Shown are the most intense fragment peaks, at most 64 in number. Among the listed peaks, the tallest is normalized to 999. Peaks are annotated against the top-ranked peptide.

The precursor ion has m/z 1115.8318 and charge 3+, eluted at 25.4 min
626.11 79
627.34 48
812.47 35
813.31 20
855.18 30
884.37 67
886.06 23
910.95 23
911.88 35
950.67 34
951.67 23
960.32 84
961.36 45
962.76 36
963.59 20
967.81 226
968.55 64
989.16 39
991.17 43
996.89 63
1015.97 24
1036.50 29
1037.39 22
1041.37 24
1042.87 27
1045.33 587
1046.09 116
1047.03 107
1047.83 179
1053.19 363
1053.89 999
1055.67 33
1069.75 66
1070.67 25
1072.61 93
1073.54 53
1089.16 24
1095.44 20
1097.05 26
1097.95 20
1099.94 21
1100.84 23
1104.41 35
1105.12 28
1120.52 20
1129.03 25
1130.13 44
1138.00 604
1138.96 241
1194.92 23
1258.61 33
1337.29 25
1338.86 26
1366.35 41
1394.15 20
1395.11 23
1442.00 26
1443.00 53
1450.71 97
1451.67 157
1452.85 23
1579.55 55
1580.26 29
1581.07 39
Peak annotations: 960.32 (y(20)^2+); 1045.33 (y(22)^2+); 1138.00 (y(24)^2+); 1337.29 (y(28)^2+); 1450.71 (y(31)^2+); 967.81 (y(31)^3+); 1053.19 (y(34)^3+); 1072.61 (b(12)); 1120.52 (b(25)^2+); 1073.54 (b(12) isotope)
Likeliest peptide: GMP[+15.9949]GSP[+15.9949]GGP[+15.9949]GNDGKP[+15.9949]GPP[+15.9949]GSQGESGRPGP[+15.9949]PGPSGP[+15.9949]R, probability 0.10 / GM[+15.9949]PGSP[+15.9949]GGP[+15.9949]GNDGKP[+15.9949]GPP[+15.9949]GSQGESGRP[+15.9949]GPPGPSGP[+15.9949]R, probability 0.05 / GM[+15.9949]PGSP[+15.9949]GGP[+15.9949]GNDGKP[+15.9949]GPP[+15.9949]GSQGESGRPGPP[+15.9949]GPSGP[+15.9949]R, probability 0.05 / GM[+15.9949]PGSP[+15.9949]GGP[+15.9949]GNDGKP[+15.9949]GPP[+15.9949]GSQGESGRP[+15.9949]GP[+15.9949]PGPSGPR, probability 0.05
Observed mass: 3344.474 Da

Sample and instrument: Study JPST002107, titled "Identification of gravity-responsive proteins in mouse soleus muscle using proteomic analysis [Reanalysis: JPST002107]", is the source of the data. Taxonomy: Mus musculus. Experimental condition: strain: C57BL/6J; material: soleus muscle; treatment: hypergravity. Protease for the digest: trypsin. The measurements were made on LTQ Orbitrap Elite. The fragment scans are low resolution (about ±0.5 m/z).